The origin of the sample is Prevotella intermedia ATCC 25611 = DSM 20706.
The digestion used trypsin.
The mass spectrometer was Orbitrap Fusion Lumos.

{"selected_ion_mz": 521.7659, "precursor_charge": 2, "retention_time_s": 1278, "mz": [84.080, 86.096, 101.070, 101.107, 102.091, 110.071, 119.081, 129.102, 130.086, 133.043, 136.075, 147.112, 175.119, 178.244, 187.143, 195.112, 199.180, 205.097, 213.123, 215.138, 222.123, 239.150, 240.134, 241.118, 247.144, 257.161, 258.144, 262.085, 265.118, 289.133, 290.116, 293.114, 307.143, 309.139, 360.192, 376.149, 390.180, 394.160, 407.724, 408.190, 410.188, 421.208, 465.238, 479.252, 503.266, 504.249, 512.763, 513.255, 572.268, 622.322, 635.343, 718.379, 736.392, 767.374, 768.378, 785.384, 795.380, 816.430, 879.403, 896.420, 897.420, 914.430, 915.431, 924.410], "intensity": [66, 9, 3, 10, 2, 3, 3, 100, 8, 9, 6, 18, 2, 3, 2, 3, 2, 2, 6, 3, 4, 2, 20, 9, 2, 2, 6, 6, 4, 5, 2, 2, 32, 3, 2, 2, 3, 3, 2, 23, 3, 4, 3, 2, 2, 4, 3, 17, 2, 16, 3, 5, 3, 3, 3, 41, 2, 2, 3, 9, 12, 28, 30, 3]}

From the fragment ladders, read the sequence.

Precursor m/z = 521.7659, charge = 2+, neutral mass = 1041.517 Da.

From a start of water plus a proton (19.018), the y ions read from the C-terminal end:
y1 147.112: +128.094 = K
y2 307.143: +160.031 = C(+57.02)
y3 408.190: +101.047 = T
y5 622.322: +214.132 = perhaps L/I + T (order unknown)
y6 785.384: +163.062 = Y
y7 914.430: +129.046 = a mass that would fit E
Delta mass, final y ion to intact peptide (MH+): 128.09 = K

Series: b; read from: N-terminus; start: a proton (1.007):
b2 258.144: +257.137 = perhaps E + K, or R + T (order unknown)
b3 421.208: +163.064 = Y
b5 635.343: +214.135 = perhaps L/I + T (order unknown)
b6 736.392: +101.049 = T
b7 896.420: +160.028 = C(+57.02)
Mass difference, last b ion to MH+ minus H2O: 128.09 = K

Combined: K<gap 129.046>Y<gap 214.135>TC[+57.0215]K. These steps give only the mass of each gap.

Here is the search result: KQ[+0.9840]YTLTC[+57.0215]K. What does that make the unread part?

Gap 129.046 -> Q[+0.9840] (129.043)
Gap 214.135 -> TL (214.132)
The whole peptide comes to 1041.516 Da, against 1041.517 measured.

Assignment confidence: near certain
What each peak is:
- imm(K-NH3), 84.08
- imm(L/I), 86.10
- a1, 101.11
- y1-H2O, 129.10
- y1-NH3, 130.09
- imm(C(cam)), 133.04
- imm(Y), 136.08
- y1, 147.11
- int(TL-CO), 187.14
- int(TL), 215.14
- b2-H2O, 240.13
- b2-NH3, 241.12
- b2, 258.14
- int(TC[+57.0215]), 262.09
- int(YT), 265.12
- y2-H2O, 289.13
- y2-NH3, 290.12
- int(Q[+0.9840]Y), 293.11
- y2, 307.14
- int(Q[+0.9840]YT-H2O), 376.15
- y3-H2O, 390.18
- int(Q[+0.9840]YT), 394.16
- y3, 408.19
- b3, 421.21
- int(YTLT), 479.25
- y4-H2O, 503.27
- b4-H2O, 504.25
- p-H2O(2+), 512.76
- p-NH3(2+), 513.26
- y5, 622.32
- b5, 635.34
- b6-H2O, 718.38
- b6, 736.39
- y6-H2O, 767.37
- y6, 785.38
- b7, 896.42
- y7, 914.43
- y7 M+1, 915.43